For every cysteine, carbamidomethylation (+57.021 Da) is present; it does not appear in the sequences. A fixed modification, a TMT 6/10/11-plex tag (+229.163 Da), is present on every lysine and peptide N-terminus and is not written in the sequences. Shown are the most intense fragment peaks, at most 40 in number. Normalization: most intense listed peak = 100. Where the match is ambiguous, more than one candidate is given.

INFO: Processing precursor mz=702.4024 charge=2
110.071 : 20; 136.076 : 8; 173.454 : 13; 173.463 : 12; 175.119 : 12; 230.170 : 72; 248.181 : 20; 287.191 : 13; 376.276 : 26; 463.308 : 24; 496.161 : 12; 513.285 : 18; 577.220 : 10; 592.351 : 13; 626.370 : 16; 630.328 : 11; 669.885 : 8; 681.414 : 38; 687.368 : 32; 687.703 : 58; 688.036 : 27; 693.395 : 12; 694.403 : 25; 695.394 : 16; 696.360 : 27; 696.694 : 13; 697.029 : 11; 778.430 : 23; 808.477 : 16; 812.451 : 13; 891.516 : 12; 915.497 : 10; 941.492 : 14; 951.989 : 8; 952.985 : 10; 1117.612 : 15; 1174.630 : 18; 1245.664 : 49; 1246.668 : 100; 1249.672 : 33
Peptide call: GPELWESK
Estimated confidence: 0.99
Monoisotopic mass: 1402.7862 Da | Precursor mass error: +2.9 ppm | Explained intensity: 31% | Species: Homo sapiens
Peak labels: y1+ (376.276); y2+ (463.308); y3+ (592.351); y4+ (778.430); y5+ (891.516); y7+ (1117.612); b1+ (287.191); b3+ (513.285); b4+ (626.370); b5+ (812.451); b6+ (941.492); precursor-H2O++ (693.395); cleaved tag (230.170)

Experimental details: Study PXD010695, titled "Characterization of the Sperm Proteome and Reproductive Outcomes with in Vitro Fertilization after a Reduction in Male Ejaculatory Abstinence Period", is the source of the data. Organism of origin: Homo sapiens. Sample conditions: material: sperm from semen; clinical group: normal. Enzymatic digestion was performed using trypsin. Recorded with HCD fragmentation (instrument: Orbitrap Fusion).